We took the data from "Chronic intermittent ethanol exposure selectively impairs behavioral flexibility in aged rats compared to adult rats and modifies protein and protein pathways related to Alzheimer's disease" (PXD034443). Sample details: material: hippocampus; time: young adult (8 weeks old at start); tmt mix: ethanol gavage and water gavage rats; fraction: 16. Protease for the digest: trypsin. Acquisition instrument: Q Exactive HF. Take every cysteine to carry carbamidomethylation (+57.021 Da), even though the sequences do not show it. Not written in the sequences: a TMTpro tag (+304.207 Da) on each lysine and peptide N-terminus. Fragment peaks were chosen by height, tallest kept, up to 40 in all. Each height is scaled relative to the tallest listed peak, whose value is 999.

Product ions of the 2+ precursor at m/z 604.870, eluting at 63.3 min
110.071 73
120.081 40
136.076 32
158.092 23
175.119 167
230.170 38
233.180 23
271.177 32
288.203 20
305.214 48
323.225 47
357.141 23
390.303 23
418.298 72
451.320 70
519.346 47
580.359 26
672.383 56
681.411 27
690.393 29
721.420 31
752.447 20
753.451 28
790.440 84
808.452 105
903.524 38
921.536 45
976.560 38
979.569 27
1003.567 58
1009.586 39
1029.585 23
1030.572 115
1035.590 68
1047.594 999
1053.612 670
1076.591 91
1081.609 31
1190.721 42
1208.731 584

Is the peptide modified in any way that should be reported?
Yes, the peptide is modified: oxidation on M4.

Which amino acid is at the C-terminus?
Arginine, written R.

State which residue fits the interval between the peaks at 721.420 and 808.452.
Measured gap 87.032 versus residue mass 87.032: a match to serine (S).

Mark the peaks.
175.119 [y1], 288.203 [y2], 418.298 [b1], 721.420 [b4], 808.452 [b5], 921.536 [b6], 158.092 [y1-17], 271.177 [y2-17], 790.440 [b5-18], 903.524 [b6-18], 390.303 [a1], 1208.731 [precursor], 305.214 [intact tag]

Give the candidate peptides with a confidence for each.
IGVM[Oxidation]SLIR, probability 99%

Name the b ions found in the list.
b1, b4, b5 and b6.